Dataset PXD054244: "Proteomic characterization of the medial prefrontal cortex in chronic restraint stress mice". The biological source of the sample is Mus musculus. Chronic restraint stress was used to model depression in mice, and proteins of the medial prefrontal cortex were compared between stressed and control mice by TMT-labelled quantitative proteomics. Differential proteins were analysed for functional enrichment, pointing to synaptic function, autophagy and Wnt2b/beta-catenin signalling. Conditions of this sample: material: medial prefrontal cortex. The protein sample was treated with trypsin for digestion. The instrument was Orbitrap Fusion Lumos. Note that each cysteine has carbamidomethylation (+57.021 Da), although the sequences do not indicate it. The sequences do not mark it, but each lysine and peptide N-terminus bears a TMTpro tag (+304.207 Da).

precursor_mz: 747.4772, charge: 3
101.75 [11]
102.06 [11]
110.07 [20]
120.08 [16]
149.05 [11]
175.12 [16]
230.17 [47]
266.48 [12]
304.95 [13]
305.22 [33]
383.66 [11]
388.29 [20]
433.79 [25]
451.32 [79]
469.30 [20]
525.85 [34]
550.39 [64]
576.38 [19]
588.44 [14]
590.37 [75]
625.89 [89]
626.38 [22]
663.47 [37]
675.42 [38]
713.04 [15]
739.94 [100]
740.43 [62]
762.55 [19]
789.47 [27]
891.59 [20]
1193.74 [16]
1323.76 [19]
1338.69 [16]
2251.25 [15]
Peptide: KEALEAVEVLVK (0.99)
Modified residues: only the fixed ones
Molecular formula: C84[13C]21H181N17[15N]6O28
Mass error: +5.6 ppm
Bond coverage: 10 of 11
Neutral mass: 2239.410 Da
Order not fixed by the main ion series: K1-E2
Fragment matches:
m/z 451.32: y1
m/z 550.39: y2
m/z 663.47: y3
m/z 762.55: y4
m/z 891.59: y5
m/z 433.79: b2^2
m/z 469.30: b3^2
m/z 525.85: b4^2
m/z 590.37: b5^2
m/z 625.89: b6^2
m/z 675.42: b7^2
m/z 739.94: b8^2
m/z 789.47: b9^2
m/z 102.06: imm(E)
m/z 305.22: cleaved tag